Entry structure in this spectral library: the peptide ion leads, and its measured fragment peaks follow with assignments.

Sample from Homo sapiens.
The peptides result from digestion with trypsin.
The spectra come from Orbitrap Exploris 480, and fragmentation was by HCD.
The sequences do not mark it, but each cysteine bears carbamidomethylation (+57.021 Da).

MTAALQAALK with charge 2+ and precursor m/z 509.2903
110.071: 5%
112.075: 3%
120.080: 7%
129.101: 5% y1-H2O
130.086: 4% y1-NH3
145.096: 10%
147.112: 9% y1
155.081: 4%
157.133: 3%
160.078: 48%
173.091: 10%
175.118: 13%
183.148: 29%
187.089: 4%
197.127: 3%
205.099: 46% a2
211.143: 14%
215.084: 22% b2-H2O
225.122: 3%
233.094: 29% b2
242.149: 3%
244.129: 5% TAA internal
260.196: 5% y2
268.164: 4%
286.121: 19% b3-H2O
298.175: 3%
304.131: 7% b3
308.159: 66%
312.190: 6%
313.187: 4% ALQ internal
325.186: 3%
326.169: 81%
331.233: 6% y3
351.201: 21%
353.181: 5%
369.211: 13%
375.167: 4% b4
379.196: 82%
384.222: 6% AALQ internal
397.206: 38%
402.269: 12% y4
409.212: 5%
455.259: 7%
462.263: 4%
492.239: 3%
500.271: 13%
504.278: 4%
512.318: 3%
513.301: 5% y5-NH3
526.297: 8%
530.327: 18% y5
533.301: 5%
575.313: 11%
639.379: 4%
643.410: 32% y6
680.362: 4%
706.353: 14%
714.447: 47% y7
785.484: 100% y8
807.399: 55%
868.526: 3% y9-H2O
886.531: 50% y9
896.513: 7%
920.483: 16%
Chance of being right: 99%